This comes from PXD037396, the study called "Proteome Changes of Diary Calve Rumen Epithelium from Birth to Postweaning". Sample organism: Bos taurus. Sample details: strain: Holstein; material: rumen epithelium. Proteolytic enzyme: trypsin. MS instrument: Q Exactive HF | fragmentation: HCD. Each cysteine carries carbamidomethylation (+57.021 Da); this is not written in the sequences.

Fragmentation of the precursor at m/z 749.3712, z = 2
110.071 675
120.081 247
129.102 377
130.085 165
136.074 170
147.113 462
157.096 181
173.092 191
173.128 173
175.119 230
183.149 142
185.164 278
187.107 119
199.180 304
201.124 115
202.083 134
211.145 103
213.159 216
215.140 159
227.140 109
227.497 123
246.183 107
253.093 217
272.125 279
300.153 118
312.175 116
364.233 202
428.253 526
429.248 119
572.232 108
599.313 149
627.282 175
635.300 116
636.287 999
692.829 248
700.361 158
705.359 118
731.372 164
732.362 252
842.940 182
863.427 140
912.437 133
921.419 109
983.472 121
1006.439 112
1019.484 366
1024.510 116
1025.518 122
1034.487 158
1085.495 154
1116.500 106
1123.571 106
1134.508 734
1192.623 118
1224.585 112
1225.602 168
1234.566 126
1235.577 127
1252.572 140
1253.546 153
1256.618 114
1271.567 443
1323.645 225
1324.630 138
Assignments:
110.07  imm H
129.10  y1-H2O
130.09  y1-NH3
136.07  imm Y
147.11  y1
187.11  internal SV
199.18  a2
246.18  y2
253.09  internal HD
364.23  b3
627.28  y10-H2O++
636.29  y10++
692.83  y11++
1019.48  y8
1034.49  b8
1116.50  y9-H2O
1134.51  y9
1252.57  b10
1253.55  y10-H2O
1271.57  y10
Interpretation: LLHDYQELMSVK + a sodium ion in place of a proton (+21.982 Da) (site open)
Probability: 0.90
Taxon: Bos taurus | Neutral mass: 1496.728 Da